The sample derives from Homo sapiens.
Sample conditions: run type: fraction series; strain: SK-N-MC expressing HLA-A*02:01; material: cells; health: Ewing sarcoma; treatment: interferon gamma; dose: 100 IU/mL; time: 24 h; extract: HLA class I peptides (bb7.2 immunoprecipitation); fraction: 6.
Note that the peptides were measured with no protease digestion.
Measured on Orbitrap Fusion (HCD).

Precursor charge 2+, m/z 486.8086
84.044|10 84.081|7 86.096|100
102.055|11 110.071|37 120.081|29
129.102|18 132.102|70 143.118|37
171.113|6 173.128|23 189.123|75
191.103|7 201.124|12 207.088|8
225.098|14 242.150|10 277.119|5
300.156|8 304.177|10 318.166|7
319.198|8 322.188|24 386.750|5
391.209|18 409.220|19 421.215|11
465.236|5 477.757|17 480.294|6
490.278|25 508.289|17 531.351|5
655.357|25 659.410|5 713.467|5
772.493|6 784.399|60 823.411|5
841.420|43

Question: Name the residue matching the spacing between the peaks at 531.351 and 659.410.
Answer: A residue mass of 128.059, that of glutamine (Q), matches the observed gap of 128.059.

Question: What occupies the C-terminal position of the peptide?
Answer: Alanine [A].

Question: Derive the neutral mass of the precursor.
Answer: Result 971.603 Da; calc: (m/z − 1.00728) × 2.

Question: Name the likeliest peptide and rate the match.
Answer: SLLQLVKTA
ID confidence: 90%

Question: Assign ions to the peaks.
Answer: 84.044: immonium Q-NH3, 84.081: immonium K-NH3, 86.096: immonium L/I, 173.128: a2, 191.103: y2, 201.124: b2, 319.198: y3, 386.750: y7^2+, 531.351: y5, 659.410: y6, 772.493: y7
Probable co-eluting peptide: ALHSVFEGL (2+), giving 132.102: y1, 189.123: y2, 318.166: y3, 322.188: b3, 409.220: b4, 465.236: y4, 508.289: b5, 655.357: b6, 784.399: b7, 841.420: b8